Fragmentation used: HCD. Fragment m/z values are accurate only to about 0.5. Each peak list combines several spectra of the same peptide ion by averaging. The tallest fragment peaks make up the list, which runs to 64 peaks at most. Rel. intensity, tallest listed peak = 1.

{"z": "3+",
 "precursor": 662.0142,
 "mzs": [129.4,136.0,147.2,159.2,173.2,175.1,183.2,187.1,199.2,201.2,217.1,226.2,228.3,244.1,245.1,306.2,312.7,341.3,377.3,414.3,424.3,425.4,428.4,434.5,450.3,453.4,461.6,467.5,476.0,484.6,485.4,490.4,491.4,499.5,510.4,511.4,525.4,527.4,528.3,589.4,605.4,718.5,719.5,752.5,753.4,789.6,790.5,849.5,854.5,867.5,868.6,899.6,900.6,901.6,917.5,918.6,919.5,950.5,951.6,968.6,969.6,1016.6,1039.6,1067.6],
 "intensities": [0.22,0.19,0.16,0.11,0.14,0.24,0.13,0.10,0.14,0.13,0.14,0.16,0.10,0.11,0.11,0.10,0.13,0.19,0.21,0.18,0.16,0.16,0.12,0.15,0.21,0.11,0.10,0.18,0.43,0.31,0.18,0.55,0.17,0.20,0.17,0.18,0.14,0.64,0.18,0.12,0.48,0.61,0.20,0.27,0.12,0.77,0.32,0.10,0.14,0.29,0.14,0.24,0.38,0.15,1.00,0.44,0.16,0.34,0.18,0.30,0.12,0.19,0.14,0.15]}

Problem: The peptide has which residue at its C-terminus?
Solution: R = arginine.

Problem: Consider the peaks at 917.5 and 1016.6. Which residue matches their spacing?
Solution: Gap of 99.1 observed, consistent with residue mass 99.1 for valine (V).

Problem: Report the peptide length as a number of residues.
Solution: Length: 17 residues.

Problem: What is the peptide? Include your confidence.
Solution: QRELPQDTVQALDIAMR [very strong, 99%]

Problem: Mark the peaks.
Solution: 175.1 y1, 306.2 y2, 377.3 y3, 414.3 b3, 434.5 b7(2+), 476.0 b8-H2O(2+), 484.6 b8(2+), 490.4 y4, 491.4 y4 M+1, 525.4 b9-H2O(2+), 527.4 b4, 528.3 b4 M+1, 589.4 b10-H2O(2+), 605.4 y5, 718.5 y6, 719.5 y6 M+1, 752.5 b6, 753.4 b6 M+1, 789.6 y7, 790.5 y7 M+1, 849.5 b7-H2O, 867.5 b7, 868.6 b7 M+1, 899.6 y8-H2O, 917.5 y8, 918.6 y8 M+1, 968.6 b8, 969.6 b8 M+1, 1016.6 y9, 1067.6 b9

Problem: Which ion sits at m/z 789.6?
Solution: Peak at m/z 789.6, assigned y7: the last 7 residues (ALDIAMR), charge 1+.

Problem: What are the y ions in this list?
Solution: y1, y2, y3, y4, y5, y6, y7, y8 and y9.

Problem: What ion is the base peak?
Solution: The annotation at m/z 917.5 is y8, which stands for the last 8 residues (QALDIAMR), charge 1+.